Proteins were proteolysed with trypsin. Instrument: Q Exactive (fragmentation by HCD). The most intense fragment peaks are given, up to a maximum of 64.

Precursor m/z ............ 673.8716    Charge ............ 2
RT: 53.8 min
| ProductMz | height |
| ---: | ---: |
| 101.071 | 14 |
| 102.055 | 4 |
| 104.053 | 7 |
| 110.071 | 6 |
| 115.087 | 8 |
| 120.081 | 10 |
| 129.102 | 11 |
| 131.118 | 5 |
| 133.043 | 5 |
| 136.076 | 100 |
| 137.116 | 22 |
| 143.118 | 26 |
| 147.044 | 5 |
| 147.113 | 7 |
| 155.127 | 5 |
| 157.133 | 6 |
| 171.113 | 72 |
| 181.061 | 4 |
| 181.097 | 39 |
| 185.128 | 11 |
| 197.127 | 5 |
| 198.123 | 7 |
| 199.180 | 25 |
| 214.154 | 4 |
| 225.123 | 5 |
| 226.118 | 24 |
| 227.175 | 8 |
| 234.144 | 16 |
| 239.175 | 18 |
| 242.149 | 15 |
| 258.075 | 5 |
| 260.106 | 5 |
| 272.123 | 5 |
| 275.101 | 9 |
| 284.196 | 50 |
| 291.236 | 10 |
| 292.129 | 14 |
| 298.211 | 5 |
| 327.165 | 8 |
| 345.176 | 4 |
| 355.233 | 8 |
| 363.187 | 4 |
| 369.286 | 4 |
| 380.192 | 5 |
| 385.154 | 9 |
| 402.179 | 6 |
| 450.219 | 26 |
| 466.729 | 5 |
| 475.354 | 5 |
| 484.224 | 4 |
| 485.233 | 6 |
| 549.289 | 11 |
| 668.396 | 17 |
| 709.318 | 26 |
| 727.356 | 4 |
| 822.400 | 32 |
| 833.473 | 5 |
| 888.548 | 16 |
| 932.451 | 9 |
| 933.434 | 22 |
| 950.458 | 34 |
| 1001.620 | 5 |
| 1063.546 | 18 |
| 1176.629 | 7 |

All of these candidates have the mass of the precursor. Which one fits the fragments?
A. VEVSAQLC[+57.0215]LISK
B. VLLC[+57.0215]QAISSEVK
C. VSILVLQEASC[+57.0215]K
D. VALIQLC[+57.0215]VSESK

VALIQLC[+57.0215]VSESK, labeled D.

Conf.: confident, 99%
Peak identities: 147.113 is y1+ | 234.144 is y2+ | 363.187 is y3+ | 450.219 is y4+ | 549.289 is y5+ | 709.318 is y6+ | 822.400 is y7+ | 950.458 is y8+ | 1063.546 is y9+ | 1176.629 is y10+ | 171.113 is b2+ | 284.196 is b3+ | 129.102 is y1-H2O+ | 345.176 is y3-H2O+ | 932.451 is y8-H2O+ | 933.434 is y8-NH3+ | 466.729 is y8-H2O++ | 143.118 is a2+ | 157.133 is int. AL-CO | 185.128 is int. AL | 199.180 is int. LI-CO | 214.154 is int. IQ-CO | 227.175 is int. LI | 242.149 is int. IQ | 260.106 is int. C[+57.0215]V | 298.211 is int. ALI | 355.233 is int. LIQ | 402.179 is int. QLC[+57.0215] | 101.071 is Q immonium | 102.055 is E immonium | 133.043 is C(cam) immonium